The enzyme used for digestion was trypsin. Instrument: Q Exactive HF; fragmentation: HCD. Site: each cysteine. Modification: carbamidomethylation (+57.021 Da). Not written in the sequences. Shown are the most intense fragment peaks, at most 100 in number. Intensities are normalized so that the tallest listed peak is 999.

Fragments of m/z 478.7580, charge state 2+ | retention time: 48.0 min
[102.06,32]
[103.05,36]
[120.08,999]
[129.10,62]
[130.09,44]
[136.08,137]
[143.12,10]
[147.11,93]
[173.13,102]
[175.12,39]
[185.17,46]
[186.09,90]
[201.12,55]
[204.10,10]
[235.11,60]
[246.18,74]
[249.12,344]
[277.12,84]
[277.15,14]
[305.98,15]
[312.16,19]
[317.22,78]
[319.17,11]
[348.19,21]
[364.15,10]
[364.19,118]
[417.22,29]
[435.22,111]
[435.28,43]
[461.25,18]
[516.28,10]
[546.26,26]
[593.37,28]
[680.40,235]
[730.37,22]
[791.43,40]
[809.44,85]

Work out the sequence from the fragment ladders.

The 2+ precursor ion, m/z 478.7580, has neutral mass 955.501 Da.

Series: y; read from: C-terminus; start: water plus a proton (19.018):
y1 147.11: +128.09 = K
y2 246.18: +99.07 = V
y3 317.22: +71.04 = A
y5 593.37: +276.15 = tentatively L/I + Y, order unknown
y6 680.40: +87.03 = S
y7 809.44: +129.04 = E
MH+ - last y ion: 147.07 = F

With a proton (1.007) as the starting point, the b ladder from the N-terminus reads:
b2 277.12: +276.11 = tentatively E + F, order unknown
b3 364.15: +87.03 = S

The steps fix FES(276.15 Da)AVK, where a mass stands for residues that they leave open.

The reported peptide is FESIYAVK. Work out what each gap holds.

276.15: IY, 276.147 by calculation
Peptide mass: 955.501 Da (calculated).

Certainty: confident
Annotation:
120.08 → immonium F
249.12 → a2
680.40 → y6
136.08 → immonium Y
364.19 → int. SIY
173.13 → int. SI-CO
147.11 → y1
809.44 → y7
277.12 → b2
317.22 → y3
246.18 → y2
129.10 → y1-H2O
235.11 → int. YA
201.12 → int. SI
130.09 → y1-NH3
791.43 → y7-H2O
102.06 → immonium E
593.37 → y5
348.19 → int. IYA
277.15 → int. IY
364.15 → b3